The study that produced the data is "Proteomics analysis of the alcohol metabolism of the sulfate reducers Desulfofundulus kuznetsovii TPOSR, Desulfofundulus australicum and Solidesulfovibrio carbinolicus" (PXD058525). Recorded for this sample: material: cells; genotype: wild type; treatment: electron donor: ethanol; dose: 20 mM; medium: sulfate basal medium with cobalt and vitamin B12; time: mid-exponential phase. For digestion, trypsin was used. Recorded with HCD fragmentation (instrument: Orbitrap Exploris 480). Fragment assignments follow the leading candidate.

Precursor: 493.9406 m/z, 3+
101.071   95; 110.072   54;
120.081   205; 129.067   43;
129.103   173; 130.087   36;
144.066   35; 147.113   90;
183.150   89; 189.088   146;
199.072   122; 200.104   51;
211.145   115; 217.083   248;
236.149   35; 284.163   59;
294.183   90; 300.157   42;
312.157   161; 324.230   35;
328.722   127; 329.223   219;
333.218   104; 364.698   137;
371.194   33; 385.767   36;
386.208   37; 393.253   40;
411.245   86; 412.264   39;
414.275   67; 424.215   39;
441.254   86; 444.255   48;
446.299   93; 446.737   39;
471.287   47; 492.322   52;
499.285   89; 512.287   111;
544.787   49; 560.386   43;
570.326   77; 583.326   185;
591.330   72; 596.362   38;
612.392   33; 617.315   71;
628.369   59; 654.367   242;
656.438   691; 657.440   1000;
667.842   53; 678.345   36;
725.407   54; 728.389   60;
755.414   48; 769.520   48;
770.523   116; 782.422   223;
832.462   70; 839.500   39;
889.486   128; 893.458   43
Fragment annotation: y1 +K (147.11), y2 +F (294.18), y3 +F (441.25), y4 +A (512.29), y5 +A (583.33), y6 +A (654.37), y7 +A (725.41), y8 +G (782.42), b4 (386.21), b5 +I (499.29), b6 +A (570.33), b8 +QG (755.41), y1-H2O (129.10), y1-NH3 (130.09), y3-NH3 (424.22), y9-NH3 (893.46), int. GAA (200.10), int. DAI (300.16), int. DAIA (371.19), imm. Q (101.07), imm. F (120.08)
Peptide: AKDAIAQGAAAAFFK
Estimated confidence: 99%
Also possible: none found
Molecular formula: C68H106N18O19; Monoisotopic mass: 1478.7882 Da; Mass error: +8.0 ppm; Share of listed intensity explained: 30%; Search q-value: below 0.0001; Residues whose order the peaks leave open: A1-A4
Looks chimeric with: VGGFVDPLGK, 2+, precursor 494.78. Ions: y4 (414.28), y6 (628.37), y8 (832.46), y9 (889.49)